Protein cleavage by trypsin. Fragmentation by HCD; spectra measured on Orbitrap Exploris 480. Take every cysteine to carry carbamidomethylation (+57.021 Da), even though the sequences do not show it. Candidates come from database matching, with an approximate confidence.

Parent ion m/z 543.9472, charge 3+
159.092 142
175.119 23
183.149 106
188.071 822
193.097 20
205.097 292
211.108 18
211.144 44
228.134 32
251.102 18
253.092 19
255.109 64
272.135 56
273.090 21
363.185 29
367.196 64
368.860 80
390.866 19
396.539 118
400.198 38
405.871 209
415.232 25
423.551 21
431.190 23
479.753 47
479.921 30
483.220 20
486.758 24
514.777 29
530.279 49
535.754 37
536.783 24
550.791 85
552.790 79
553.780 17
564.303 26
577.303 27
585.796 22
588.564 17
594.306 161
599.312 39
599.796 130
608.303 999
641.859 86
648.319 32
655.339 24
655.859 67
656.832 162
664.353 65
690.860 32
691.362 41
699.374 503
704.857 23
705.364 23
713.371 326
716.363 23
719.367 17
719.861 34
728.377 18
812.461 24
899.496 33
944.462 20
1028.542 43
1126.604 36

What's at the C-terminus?
Tryptophan, W.

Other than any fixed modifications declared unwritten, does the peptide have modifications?
No, there is none to report.

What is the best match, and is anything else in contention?
DRPARHPQEQPLW - 99%

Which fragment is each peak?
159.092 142 immonium W
175.119 23 n/a
183.149 106 PL-CO internal
188.071 822 n/a
193.097 20 n/a
205.097 292 y1
211.108 18 n/a
211.144 44 PL internal
228.134 32 n/a
251.102 18 n/a
253.092 19 n/a
255.109 64 b2-NH3
272.135 56 b2
273.090 21 n/a
363.185 29 n/a
367.196 64 b6++
368.860 80 n/a
390.866 19 n/a
396.539 118 n/a
400.198 38 n/a
405.871 209 n/a
415.232 25 y3
423.551 21 n/a
431.190 23 n/a
479.753 47 b8++
479.921 30 n/a
483.220 20 PQEQ internal
486.758 24 n/a
514.777 29 n/a
530.279 49 n/a
535.754 37 b9-NH3++
536.783 24 n/a
550.791 85 n/a
552.790 79 n/a
553.780 17 n/a
564.303 26 n/a
577.303 27 n/a
585.796 22 n/a
588.564 17 n/a
594.306 161 n/a
599.312 39 n/a
599.796 130 b10-NH3++
608.303 999 b10++
641.859 86 n/a
648.319 32 b11-NH3++
655.339 24 n/a
655.859 67 n/a
656.832 162 b11++
664.353 65 n/a
690.860 32 n/a
691.362 41 n/a
699.374 503 n/a
704.857 23 b12-NH3++
705.364 23 b12-NH3++ iso1
713.371 326 b12++
716.363 23 b6-NH3
719.367 17 n/a
719.861 34 n/a
728.377 18 n/a
812.461 24 n/a
899.496 33 n/a
944.462 20 n/a
1028.542 43 n/a
1126.604 36 n/a

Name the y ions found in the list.
y1 and y3.

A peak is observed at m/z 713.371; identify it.
The annotation at m/z 713.371 is b12++, which stands for the first 12 residues (DRPARHPQEQPL), charge 2+.

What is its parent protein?
Proline-rich protein 4 (PRR4, Q16378), residues 122 to 134.

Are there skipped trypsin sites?
n = 1; after R5.